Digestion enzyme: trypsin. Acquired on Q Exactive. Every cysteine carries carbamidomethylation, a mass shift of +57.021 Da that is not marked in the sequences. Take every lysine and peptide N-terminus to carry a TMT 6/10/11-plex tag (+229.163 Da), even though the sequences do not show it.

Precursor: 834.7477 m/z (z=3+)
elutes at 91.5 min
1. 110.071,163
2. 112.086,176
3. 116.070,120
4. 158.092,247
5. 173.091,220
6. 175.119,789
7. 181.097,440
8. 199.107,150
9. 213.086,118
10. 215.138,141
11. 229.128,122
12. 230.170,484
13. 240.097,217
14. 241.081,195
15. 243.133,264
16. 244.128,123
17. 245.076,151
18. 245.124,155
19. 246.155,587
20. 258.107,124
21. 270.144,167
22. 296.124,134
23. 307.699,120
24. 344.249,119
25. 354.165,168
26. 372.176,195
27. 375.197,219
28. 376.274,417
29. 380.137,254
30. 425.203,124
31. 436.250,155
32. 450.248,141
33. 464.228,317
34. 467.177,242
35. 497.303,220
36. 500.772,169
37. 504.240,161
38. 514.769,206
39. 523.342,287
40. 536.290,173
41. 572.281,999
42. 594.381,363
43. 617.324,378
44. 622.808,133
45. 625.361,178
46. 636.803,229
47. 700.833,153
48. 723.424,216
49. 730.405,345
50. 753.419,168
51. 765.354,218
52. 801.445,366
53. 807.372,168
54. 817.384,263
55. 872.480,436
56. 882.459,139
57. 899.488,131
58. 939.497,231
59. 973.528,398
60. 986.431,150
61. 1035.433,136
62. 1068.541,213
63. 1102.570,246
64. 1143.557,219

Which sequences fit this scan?
RQQQEEDEQETAALLEEAR
Estimated probability: 99%

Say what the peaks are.
175.119	y1 +R
246.155	y2 +A
375.197	y3 +E
504.240	y4 +E
617.324	y5 +L
730.405	y6 +L
801.445	y7 +A
872.480	y8 +A
973.528	y9 +T
1102.570	y10 +E
899.488	b5
450.248	b5²⁺
514.769	b6²⁺ +E
1143.557	b7 +D
572.281	b7²⁺
636.803	b8²⁺ +E
700.833	b9²⁺ +Q
765.354	b10²⁺ +E
158.092	y1-NH3
229.128	y2-NH3
986.431	y17-NH3²⁺
497.303	b2-NH3
625.361	b3-NH3
753.419	b4-NH3
882.459	b5-NH3
173.091	internal TA
215.138	internal LE-CO
240.097	internal QE-H2O
243.133	internal LE
244.128	internal TAA
245.076	internal ED
258.107	internal QE
354.165	internal LEE-H2O
372.176	internal LEE
112.086	immonium R-NH3
230.170	intact tag

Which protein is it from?
Splicing factor YJU2 (YJU2, Q9BW85), residues 185 to 203.

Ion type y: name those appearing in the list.
y1, y2, y3, y4, y5, y6, y7, y8, y9 and y10.